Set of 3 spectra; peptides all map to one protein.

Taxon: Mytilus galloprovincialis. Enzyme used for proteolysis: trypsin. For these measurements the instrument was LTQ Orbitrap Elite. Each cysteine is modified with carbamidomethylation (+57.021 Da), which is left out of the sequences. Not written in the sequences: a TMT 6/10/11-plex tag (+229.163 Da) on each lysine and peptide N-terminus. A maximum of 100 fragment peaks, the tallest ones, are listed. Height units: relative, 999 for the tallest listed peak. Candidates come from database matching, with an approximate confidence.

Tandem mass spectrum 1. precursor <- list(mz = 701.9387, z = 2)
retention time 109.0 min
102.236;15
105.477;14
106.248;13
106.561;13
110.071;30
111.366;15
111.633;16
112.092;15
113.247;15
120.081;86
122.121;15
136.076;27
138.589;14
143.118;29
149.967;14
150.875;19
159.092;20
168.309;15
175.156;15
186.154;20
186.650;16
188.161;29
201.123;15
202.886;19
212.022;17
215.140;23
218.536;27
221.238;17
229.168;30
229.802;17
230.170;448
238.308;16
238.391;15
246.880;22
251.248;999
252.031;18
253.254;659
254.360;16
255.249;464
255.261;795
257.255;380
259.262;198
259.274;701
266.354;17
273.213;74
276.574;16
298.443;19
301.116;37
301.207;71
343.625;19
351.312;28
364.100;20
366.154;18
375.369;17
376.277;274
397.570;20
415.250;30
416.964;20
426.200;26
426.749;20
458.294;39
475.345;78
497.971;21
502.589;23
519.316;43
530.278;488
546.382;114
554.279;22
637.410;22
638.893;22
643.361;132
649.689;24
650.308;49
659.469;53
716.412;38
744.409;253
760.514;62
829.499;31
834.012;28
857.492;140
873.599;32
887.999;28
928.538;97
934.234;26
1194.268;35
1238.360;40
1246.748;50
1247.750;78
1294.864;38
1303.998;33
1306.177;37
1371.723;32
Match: ANDLTLAVK
Confidence in the match: almost certain, 99%
Lower-ranked matches: none
Annotated peaks: 376.28 y_1; 475.35 y_2; 546.38 y_3; 659.47 y_4; 760.51 y_5; 873.60 y_6; 301.21 b_1; 415.25 b_2; 530.28 b_3; 643.36 b_4; 744.41 b_5; 857.49 b_6; 928.54 b_7; 273.21 a_1; 716.41 a_5; 829.50 a_6; 230.17 intact tag

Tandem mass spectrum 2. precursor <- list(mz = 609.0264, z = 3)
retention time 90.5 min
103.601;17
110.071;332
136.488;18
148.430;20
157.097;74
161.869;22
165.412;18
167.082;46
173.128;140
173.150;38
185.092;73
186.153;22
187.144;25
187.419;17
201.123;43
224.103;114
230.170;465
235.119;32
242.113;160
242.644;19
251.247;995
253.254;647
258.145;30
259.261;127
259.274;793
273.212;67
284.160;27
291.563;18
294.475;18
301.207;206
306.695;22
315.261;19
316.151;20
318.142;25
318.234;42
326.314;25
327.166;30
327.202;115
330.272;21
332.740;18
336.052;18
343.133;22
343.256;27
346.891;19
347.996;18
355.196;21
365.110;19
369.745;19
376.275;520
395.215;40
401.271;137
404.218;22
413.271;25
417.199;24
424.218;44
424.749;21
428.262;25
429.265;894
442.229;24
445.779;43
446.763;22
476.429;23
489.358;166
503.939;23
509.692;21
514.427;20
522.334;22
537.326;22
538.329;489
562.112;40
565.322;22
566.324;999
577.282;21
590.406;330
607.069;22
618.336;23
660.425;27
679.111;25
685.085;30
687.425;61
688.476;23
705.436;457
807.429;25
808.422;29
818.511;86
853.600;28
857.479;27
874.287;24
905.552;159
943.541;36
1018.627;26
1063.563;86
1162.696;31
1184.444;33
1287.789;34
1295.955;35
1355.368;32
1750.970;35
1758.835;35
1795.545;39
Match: AQHPSGLSIDTIK
Confidence in the match: almost certain, 99%
Lower-ranked matches: none
Annotated peaks: 376.28 y_1; 489.36 y_2; 590.41 y_3; 705.44 y_4; 818.51 y_5; 905.55 y_6; 1018.63 y_7; 538.33 y_8++; 1162.70 y_9; 301.21 b_1; 429.27 b_2; 566.32 b_3; 807.43 b_6; 404.22 b_6++; 618.34 b_10++; 687.43 y_4-H2O; 395.22 b_6-H2O++; 273.21 a_1; 401.27 a_2; 157.10 internal PS-CO; 167.08 internal PS-H2O; 173.13 internal LS-CO; 185.09 internal PS; 201.12 internal LS; 224.10 internal PSG-H2O; 235.12 internal HP; 242.11 internal PSG; 258.15 internal SGL; 316.15 internal SID; 355.20 internal PSGL; 417.20 internal SIDT; 442.23 internal PSGLS; 110.07 immonium H; 230.17 intact tag

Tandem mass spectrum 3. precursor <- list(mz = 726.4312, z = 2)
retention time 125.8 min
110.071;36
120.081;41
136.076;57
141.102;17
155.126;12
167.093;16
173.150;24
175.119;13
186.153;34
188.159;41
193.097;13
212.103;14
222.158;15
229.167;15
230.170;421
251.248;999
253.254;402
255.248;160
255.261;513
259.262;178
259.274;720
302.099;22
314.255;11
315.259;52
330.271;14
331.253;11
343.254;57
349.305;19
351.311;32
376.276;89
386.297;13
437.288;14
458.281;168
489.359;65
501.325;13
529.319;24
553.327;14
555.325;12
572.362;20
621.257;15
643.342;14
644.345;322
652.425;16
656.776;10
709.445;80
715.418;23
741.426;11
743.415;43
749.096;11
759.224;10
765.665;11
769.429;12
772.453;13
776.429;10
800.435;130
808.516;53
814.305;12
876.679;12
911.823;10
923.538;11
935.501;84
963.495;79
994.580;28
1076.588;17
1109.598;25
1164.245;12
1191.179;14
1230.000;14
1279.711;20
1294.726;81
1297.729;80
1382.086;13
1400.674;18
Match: LDADVGYLK
Confidence in the match: almost certain, 99%
Lower-ranked matches: none
Annotated peaks: 376.28 y_1; 489.36 y_2; 652.43 y_3; 709.45 y_4; 808.52 y_5; 923.54 y_6; 994.58 y_7; 1109.60 y_8; 343.25 b_1; 458.28 b_2; 529.32 b_3; 644.35 b_4; 743.42 b_5; 800.44 b_6; 963.50 b_7; 1076.59 b_8; 315.26 a_1; 501.33 a_3; 715.42 a_5; 935.50 a_7; 302.10 internal DAD; 136.08 immonium Y; 230.17 intact tag

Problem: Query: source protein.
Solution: Link domain-containing protein (MGAL_10B058414, A0A8B6BRW7).

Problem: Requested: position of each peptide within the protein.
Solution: ANDLTLAVK (290-298), LDADVGYLK (416-424), AQHPSGLSIDTIK (668-680).

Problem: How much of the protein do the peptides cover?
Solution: 31 of the 1078 residues, or 3%.